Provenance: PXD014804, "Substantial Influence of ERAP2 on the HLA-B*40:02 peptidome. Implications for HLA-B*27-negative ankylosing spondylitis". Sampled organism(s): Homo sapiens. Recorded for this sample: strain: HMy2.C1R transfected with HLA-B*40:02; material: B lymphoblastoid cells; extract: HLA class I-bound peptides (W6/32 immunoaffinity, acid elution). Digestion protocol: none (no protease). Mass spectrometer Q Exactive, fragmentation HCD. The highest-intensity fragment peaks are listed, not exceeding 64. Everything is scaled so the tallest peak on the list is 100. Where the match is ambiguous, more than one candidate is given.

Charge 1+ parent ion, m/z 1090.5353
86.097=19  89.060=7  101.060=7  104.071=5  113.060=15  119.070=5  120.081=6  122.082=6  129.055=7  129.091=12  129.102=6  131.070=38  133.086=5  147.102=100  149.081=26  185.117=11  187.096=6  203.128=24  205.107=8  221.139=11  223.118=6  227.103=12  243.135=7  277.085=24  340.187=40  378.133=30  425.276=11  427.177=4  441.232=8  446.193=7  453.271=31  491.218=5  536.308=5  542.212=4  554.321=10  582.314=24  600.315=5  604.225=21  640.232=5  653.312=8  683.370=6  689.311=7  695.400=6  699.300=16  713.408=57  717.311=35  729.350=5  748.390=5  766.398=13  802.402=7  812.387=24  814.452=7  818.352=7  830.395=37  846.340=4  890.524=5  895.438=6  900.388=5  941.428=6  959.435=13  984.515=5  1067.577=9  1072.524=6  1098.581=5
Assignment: M[Oxidation]ETPELIEL
Match confidence: 99%
Modifications: oxidation on M1
Monoisotopic mass: 1089.5264 Da
Mass error: +1.5 ppm
Neutral mass: 1089.528 Da
Order not fixed by the main ion series: M1-E2, P4-E5
Peak annotations: immonium L/I = 86.097 | y2-H2O = 243.135 | b2 = 277.085 | internal PEL = 340.187 | b3 = 378.133 | internal TPEL = 441.232 | internal PELI = 453.271 | internal PELIE = 582.314 | b5 = 604.225 | b6-CH4SO = 653.312 | a6 = 689.311 | y6-H2O = 695.400 | b6-H2O = 699.300 | y6 = 713.408 | b6 = 717.311 | b7-CH4SO = 766.398 | a7 = 802.402 | b7-H2O = 812.387 | y7 = 814.452 | b7 = 830.395 | b8-CH4SO = 895.438 | b8-H2O = 941.428 | b8 = 959.435 | prec-H2O = 1072.524